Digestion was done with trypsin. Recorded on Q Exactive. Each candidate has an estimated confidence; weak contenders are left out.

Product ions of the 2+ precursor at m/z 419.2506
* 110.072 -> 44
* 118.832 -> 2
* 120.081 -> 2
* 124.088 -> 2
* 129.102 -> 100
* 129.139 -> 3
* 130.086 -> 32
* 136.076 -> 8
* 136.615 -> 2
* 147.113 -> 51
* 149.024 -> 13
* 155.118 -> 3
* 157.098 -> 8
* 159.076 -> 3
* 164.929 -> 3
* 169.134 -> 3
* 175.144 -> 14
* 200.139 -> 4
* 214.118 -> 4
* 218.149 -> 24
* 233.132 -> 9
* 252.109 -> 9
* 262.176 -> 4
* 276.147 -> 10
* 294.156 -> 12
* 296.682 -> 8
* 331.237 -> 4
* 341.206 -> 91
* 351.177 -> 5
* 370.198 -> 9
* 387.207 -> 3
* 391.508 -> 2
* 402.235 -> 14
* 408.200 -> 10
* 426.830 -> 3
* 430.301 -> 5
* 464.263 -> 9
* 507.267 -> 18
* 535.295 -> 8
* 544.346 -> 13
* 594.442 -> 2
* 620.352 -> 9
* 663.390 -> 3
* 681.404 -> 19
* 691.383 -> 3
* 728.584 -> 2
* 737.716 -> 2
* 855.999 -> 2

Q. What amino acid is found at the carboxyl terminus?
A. Residue: lysine (K).

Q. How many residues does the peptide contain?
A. Its length is 8 residues.

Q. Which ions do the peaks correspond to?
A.
147.113	y1 +K
218.149	y2 +A
331.237	y3 +L
430.301	y4 +V
544.346	y5 +N
681.404	y6 +H
341.206	y6²⁺
157.098	b2 +GV
294.156	b3 +H
408.200	b4 +N
507.267	b5 +V
620.352	b6 +L
691.383	b7 +A
130.086	y1-NH3
200.139	y2-H2O
276.147	b3-H2O
129.102	a2
663.390	a7
214.118	int NV
252.109	int HN
351.177	int VHN
464.263	int HNVL
110.072	imm. H

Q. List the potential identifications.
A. GVHNVLAK
Estimated confidence: almost certain, 99%

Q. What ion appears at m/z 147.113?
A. Assignment for m/z 147.113: y1, i.e. the last residue (K), charge 1+.

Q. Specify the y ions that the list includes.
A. y1, y2, y3, y4, y5 and y6.

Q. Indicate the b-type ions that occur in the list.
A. b2, b3, b4, b5, b6 and b7.